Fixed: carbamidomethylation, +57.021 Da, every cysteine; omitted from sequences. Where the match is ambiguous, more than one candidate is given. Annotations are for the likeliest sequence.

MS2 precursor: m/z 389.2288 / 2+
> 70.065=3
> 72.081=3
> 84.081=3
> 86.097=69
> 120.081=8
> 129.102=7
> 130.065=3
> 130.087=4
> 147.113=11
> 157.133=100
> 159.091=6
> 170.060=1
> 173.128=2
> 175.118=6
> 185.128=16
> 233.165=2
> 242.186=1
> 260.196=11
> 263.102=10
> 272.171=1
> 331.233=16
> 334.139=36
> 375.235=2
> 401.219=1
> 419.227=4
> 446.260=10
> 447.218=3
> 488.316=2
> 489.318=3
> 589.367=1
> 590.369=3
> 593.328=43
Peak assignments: immonium K-NH3 = 84.08; immonium L/I = 86.10; immonium F = 120.08; y1-H2O = 129.10; y1-NH3 = 130.09; y1 = 147.11; a2 = 157.13; b2 = 185.13; y2-H2O = 242.19; y2 = 260.20; int. FD = 263.10; y3 = 331.23; int. FDA = 334.14; a4 = 419.23; y4 = 446.26; b4 = 447.22; y5 = 593.33
Assignment: AIFDALK
Probability correct: 0.99
Also possible: n/a
Matched intensity: 90%; Bond coverage: 5 of 6; Residues whose order the peaks leave open: A1-I2

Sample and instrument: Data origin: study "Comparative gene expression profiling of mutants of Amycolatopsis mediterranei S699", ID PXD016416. The biological source of the sample is Amycolatopsis mediterranei S699. Sample conditions: material: cells. The proteins had been digested by trypsin. Tandem mass spectra were obtained on Q Exactive.